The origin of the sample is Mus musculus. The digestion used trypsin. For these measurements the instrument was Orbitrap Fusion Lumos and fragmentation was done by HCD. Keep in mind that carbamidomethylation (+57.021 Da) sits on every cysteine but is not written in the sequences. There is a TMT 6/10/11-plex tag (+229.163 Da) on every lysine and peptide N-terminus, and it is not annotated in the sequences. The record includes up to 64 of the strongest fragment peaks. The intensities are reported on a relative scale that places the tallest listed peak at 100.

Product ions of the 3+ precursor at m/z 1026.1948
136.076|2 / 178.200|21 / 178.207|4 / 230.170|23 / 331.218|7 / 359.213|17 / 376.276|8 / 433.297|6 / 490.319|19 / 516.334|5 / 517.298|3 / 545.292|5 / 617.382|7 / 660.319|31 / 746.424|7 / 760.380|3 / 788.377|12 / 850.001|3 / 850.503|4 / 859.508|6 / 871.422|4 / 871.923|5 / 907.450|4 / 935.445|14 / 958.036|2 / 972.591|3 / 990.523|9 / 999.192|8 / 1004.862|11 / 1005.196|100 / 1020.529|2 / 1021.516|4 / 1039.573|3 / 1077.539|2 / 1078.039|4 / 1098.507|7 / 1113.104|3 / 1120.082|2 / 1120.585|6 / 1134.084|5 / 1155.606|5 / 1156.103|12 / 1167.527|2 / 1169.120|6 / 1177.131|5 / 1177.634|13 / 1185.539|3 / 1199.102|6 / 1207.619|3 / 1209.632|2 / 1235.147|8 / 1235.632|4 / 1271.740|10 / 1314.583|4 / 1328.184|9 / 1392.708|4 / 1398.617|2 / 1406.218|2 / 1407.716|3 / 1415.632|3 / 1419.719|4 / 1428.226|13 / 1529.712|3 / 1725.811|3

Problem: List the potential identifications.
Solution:
* EWDQFYSETLGRPTTLIETM(ox)GK: 0.99

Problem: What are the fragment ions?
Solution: [(376.28, "y1"), (433.30, "y2"), (746.42, "y11^2"), (359.21, "b1"), (545.29, "b2"), (660.32, "b3"), (788.38, "b4"), (935.45, "b5"), (1098.51, "b6"), (1185.54, "b7"), (1314.58, "b8"), (1415.63, "b9"), (871.42, "b12^2"), (1077.54, "b16^2"), (1134.08, "b17^2"), (516.33, "y3-CH4SO"), (617.38, "y4-CH4SO"), (859.51, "y6-CH4SO"), (972.59, "y7-CH4SO"), (1271.74, "y10-CH4SO"), (1167.53, "b7-H2O"), (1398.62, "b9-NH3"), (331.22, "a1"), (517.30, "a2"), (760.38, "a4"), (907.45, "a5"), (1004.86, "precursor-CH4SO^3"), (136.08, "imm(Y)"), (230.17, "cleaved tag"), (871.92, "b12^2 iso1"), (1078.04, "b16^2 iso1")]